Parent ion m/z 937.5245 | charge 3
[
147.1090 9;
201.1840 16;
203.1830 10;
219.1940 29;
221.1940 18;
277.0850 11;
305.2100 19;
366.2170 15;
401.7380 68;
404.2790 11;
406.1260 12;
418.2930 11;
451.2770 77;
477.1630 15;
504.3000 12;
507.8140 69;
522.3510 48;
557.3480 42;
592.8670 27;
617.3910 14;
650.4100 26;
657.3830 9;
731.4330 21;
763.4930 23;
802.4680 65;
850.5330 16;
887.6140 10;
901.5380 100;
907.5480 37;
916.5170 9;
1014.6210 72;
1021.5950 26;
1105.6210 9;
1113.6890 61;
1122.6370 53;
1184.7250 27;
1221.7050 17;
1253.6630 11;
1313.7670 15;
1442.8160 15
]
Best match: (+304.21)-GAALNAVLVAEEM(+15.99)VTNGSLQAK(+304.21)
Match probability: 0.99
Formula: C107[13C]14H208N32[15N]2O39S | Error: +1.7 ppm | Share of listed intensity explained: 61% | Bonds covered: 17 of 21 | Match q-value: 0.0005 | Stretches of unproven order: G1-L4, A21-K22
Peak identities:
b7 901.54
b8 1014.62
b6 802.47
b9 1113.69
y8 1122.64
y2 522.35
y6 907.55
b10 1184.73
y7 1021.60
y3 650.41
y4 763.49
b5 731.43
tag ion 305.21
y9 1221.71
y5 850.53
b11 1313.77
internal AEEM(+15.99) 477.16
b12 1442.82
b4 617.39
internal EEM(+15.99) 406.13
internal EM(+15.99) 277.09
y8-NH3 1105.62

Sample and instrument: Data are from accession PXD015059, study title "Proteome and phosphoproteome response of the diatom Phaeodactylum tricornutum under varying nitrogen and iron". Sample species: Phaeodactylum tricornutum. Sample details: material: cells. Proteins were subjected to digestion with trypsin. Data were collected on LTQ Orbitrap Velos.